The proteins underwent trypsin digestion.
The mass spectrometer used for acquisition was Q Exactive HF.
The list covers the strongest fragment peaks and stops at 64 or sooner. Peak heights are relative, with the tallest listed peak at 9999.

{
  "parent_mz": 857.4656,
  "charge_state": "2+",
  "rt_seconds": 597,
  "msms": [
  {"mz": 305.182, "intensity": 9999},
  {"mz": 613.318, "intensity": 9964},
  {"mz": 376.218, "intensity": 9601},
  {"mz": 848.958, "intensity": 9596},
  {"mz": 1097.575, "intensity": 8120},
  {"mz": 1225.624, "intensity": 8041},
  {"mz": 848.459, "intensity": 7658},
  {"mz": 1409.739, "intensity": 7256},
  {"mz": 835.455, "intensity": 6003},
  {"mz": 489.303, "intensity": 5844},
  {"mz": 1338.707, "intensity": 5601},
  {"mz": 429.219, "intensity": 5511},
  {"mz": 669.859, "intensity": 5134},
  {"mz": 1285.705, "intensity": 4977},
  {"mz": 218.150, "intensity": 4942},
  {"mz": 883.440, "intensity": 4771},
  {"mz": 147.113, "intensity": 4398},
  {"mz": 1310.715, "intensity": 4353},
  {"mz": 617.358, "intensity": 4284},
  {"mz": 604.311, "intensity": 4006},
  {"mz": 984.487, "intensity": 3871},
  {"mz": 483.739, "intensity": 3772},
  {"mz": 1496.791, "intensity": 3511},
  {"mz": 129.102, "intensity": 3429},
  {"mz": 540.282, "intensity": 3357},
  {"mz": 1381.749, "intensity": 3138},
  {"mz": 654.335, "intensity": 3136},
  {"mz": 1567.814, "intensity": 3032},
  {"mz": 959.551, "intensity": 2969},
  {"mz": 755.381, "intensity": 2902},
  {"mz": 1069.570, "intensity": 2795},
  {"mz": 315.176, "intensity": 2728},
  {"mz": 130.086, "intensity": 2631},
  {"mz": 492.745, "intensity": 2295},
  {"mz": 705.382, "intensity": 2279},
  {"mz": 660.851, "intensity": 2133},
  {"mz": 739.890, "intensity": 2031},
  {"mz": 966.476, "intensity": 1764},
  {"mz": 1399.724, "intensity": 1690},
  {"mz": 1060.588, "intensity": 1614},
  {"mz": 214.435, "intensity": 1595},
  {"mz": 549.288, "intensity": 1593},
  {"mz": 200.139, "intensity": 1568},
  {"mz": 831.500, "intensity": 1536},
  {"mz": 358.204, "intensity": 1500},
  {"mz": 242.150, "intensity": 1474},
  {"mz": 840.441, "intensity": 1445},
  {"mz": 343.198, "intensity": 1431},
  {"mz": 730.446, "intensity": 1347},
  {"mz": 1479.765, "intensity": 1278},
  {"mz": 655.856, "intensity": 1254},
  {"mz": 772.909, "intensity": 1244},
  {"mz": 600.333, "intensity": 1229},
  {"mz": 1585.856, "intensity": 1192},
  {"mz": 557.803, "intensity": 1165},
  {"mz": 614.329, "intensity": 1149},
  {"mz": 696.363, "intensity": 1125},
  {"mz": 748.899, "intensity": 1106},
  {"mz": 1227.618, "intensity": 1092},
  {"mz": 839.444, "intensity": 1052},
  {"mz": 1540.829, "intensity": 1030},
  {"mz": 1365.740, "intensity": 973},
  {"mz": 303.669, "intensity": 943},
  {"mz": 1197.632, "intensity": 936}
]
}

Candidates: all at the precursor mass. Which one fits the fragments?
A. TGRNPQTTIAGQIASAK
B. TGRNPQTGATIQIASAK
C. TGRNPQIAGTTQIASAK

Selected: B, TGRNPQTGATIQIASAK. The matched b and y ions number 24 for A, 29 for B and 22 for C.

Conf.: near certain
Fragment ions: 147.113 = y1, 218.150 = y2, 305.182 = y3, 376.218 = y4, 489.303 = y5, 617.358 = y6, 730.446 = y7, 831.500 = y8, 959.551 = y10, 1060.588 = y11, 1285.705 = y13, 315.176 = b3, 429.219 = b4, 654.335 = b6, 755.381 = b7, 883.440 = b9, 984.487 = b10, 492.745 = b10++, 1097.575 = b11, 549.288 = b11++, 1225.624 = b12, 613.318 = b12++, 1338.707 = b13, 669.859 = b13++, 1409.739 = b14, 705.382 = b14++, 1496.791 = b15, 748.899 = b15++, 1567.814 = b16, 129.102 = y1-H2O, 130.086 = y1-NH3, 200.139 = y2-H2O, 358.204 = y4-H2O, 600.333 = y6-NH3, 1381.749 = y14-H2O, 966.476 = b10-H2O, 483.739 = b10-H2O++, 540.282 = b11-H2O++, 604.311 = b12-H2O++, 660.851 = b13-H2O++, 696.363 = b14-H2O++, 1479.765 = b15-NH3, 739.890 = b15-H2O++, 1069.570 = a11, 1197.632 = a12, 1310.715 = a13, 848.459 = precursor-H2O++, 848.958 = precursor-NH3++, 242.150 = int(IQ), 343.198 = int(TIQ)